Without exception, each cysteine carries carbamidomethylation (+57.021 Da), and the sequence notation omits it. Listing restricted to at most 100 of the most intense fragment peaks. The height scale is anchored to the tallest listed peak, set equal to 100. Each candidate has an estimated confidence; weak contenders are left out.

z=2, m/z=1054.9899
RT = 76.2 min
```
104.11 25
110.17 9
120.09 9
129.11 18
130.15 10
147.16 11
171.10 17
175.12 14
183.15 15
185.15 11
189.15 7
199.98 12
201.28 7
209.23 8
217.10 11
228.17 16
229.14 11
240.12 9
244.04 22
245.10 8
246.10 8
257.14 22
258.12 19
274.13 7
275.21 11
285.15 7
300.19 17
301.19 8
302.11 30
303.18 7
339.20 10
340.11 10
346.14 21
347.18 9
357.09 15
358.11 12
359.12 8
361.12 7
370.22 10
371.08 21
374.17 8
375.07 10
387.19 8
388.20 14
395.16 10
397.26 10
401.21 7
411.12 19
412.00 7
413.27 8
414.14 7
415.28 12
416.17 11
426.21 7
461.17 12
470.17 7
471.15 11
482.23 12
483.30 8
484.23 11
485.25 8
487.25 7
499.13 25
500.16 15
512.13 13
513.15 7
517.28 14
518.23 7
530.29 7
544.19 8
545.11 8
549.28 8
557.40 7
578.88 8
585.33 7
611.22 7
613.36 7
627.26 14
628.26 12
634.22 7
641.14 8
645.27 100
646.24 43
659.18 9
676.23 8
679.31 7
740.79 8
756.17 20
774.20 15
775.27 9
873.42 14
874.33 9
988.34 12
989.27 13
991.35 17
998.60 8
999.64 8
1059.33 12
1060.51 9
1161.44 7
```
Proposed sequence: IGMLNEMNFADVEPSDAQK
Probability: 0.99
PTMs: none
Molecular formula: C89H141N23O32S2
Precursor mass error: +4.6 ppm
Intensity explained: 36%
Cleavages seen: 13 of 18
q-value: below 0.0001
Protein match: Uncharacterized protein (SPN3US_0109, G5DEK2)
Protein positions: 65-83
Organism: Salmonella phage
Neutral mass: 2107.965 Da
Stretches of unproven order: N5-F9, P14-S15
Explained peaks: y1 147.16; y2 275.21; y3 346.14; y4 461.17; y6 645.27; y7 774.20; y8 873.42; y9 988.34; y10 1059.33; y18²⁺ 998.60; b2 171.10; b3 302.11; b4 415.28; y2-H2O 257.14; y6-H2O 627.26; b4-H2O 397.26; b5-NH3 512.13; a3 274.13; a4 387.19; imm M 104.11; imm F 120.09; y6 iso1 646.24; y7 iso1 775.27; y8 iso1 874.33; y10 iso1 1060.51

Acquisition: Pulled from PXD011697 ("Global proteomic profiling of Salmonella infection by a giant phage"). The origin of the sample is Salmonella phage SPN3US. Experimental condition: material: cells; medium: M9CA medium with glucose. Protease used: trypsin. Measurements were performed with Orbitrap Fusion Lumos as the instrument. Fragment masses are of low resolution, good to about 0.5 m/z.